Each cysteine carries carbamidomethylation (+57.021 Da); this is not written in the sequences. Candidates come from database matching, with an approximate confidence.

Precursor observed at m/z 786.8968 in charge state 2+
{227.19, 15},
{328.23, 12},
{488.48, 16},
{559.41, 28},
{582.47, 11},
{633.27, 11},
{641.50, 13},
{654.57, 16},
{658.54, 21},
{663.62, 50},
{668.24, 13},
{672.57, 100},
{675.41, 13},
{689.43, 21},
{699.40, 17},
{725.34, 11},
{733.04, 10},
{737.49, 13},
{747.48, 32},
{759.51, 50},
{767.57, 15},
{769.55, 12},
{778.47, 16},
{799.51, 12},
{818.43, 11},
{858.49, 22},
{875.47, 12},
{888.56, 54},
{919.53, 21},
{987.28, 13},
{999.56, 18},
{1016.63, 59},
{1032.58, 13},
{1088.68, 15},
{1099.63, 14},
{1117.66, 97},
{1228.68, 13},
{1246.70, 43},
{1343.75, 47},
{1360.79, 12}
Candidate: NDPETQETVASLLR (prob. 0.99)
Modified residues: none | Elemental formula: C65H109N19O26 | Explained intensity: 64% | Backbone bonds with an ion: 9 of 13 | Observed mass: 1571.779 Da
Labelled peaks: 488.48 y4, 559.41 y5, 641.50 y6-NH3, 658.54 y6, 663.62 y12-H2O(2+), 668.24 b6-NH3, 672.57 y12(2+), 759.51 y7, 888.56 y8, 999.56 y9-NH3, 1016.63 y9, 1099.63 y10-H2O, 1117.66 y10, 1228.68 y11-H2O, 1246.70 y11, 1343.75 y12

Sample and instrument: The study cultivates the Antarctic nanohaloarchaeon Candidatus Nanohaloarchaeum antarcticus and shows it depends on the haloarchaeal host Halorubrum lacusprofundi. Proteomics of an enrichment co-culture rich in the nanohaloarchaeon assessed its metabolic pathways and the very large SPEARE protein. Protein from one culture was separated by gel electrophoresis into molecular-weight slices, and each slice was analysed. Cell pellet bead-beaten in RIPA buffer; proteins separated on 3-8% Tris-acetate gel, silver-stained, sliced by size range, reduced, alkylated, trypsin-digested in gel; nanoLC-MS/MS on Orbitrap Fusion Lumos. Experimental condition: run type: fraction series; organism: Candidatus Nanohaloarchaeum antarcticus with Halorubrum lacusprofundi (enrichment co-culture); material: cells (whole cell protein extract); extract: SDS-PAGE gel slice, in-gel trypsin digest; fraction: gel slice 95-175 kDa. The proteins had been digested by trypsin. Measured on Orbitrap Fusion Lumos. The fragment scans are low resolution (about ±0.5 m/z).